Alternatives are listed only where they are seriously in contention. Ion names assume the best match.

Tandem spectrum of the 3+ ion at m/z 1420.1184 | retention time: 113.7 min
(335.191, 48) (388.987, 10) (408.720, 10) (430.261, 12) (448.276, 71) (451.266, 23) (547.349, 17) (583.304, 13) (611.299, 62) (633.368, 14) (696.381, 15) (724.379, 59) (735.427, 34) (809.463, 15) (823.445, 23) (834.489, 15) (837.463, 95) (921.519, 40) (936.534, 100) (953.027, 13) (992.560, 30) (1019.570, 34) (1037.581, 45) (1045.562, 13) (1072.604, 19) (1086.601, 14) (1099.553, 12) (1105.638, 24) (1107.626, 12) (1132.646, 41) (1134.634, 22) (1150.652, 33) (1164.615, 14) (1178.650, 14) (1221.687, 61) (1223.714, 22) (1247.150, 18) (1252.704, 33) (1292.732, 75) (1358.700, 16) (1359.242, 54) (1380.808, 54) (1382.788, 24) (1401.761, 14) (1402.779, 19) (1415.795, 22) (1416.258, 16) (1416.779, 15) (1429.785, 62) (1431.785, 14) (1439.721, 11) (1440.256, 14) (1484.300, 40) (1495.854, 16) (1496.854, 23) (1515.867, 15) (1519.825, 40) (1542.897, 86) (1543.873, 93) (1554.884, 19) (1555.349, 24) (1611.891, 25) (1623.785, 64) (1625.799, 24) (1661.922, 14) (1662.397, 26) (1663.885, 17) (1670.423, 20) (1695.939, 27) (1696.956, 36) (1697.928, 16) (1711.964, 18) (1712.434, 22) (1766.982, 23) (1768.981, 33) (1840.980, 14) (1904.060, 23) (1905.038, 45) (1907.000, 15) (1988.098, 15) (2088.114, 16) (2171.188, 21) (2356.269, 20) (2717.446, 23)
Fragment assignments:
335.191 y3 +TSK
448.276 y4 +L
547.349 y5 +V
735.427 y7 +ST
834.489 y8 +V
921.519 y9 +S
992.560 y10 +A
1105.638 y11 +L
1252.704 y12 +F
1380.808 y13 +K
1495.854 y14 +D
1695.939 y16 +SL
1766.982 y17 +A
1904.060 y18 +H
2171.188 y21 +PAV
1661.922 y32^2+
451.266 b4
611.299 b5 +C(cam)
724.379 b6 +L
837.463 b7 +L
936.534 b8 +V
1037.581 b9 +T
1150.652 b10 +L
1221.687 b11 +A
1292.732 b12 +A
1429.785 b13 +H
1542.897 b14 +L
2088.114 b19
430.261 y4-18
1019.570 b9-18
1132.646 b10-18
583.304 a5
696.381 a6
809.463 a7
1496.854 y14 isotope
1696.956 y16 isotope
Proposed peptides:
  LLSHC(cam)LLVTLAAHLPAEFTPAVHASLDKFLASVSTVLTSK [99%]
Modifications: carbamidomethylation on C5 | Molecular formula: C195H317N49O55S | Intensity explained: 56% | Observed mass: 4257.333 Da

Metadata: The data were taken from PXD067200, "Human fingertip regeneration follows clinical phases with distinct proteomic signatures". In terms of species, the sample is from Homo sapiens. Sample details: material: wound fluid; clinical group: fingertip amputation wound; treatment: silicone finger cap. Proteins were proteolysed with trypsin. Spectra from Q Exactive HF.